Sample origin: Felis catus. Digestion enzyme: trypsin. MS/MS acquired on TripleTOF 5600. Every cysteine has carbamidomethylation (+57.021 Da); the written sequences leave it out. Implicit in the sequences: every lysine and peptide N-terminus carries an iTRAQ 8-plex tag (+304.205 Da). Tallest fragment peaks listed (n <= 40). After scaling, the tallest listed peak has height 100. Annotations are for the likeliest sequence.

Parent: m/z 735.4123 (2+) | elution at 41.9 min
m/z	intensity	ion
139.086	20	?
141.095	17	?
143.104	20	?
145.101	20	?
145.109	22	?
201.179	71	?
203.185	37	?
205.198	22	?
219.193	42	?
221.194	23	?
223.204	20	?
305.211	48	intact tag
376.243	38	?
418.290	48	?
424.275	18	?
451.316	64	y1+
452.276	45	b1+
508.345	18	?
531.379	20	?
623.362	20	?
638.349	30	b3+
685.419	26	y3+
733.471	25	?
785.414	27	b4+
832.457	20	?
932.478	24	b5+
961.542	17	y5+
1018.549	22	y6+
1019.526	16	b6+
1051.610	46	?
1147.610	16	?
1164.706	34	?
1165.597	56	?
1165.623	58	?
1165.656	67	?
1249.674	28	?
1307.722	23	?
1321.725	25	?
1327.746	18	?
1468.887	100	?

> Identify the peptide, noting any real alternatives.
FGEFFSK (prob. 0.99)

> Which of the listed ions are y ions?
y1, y3, y5 and y6.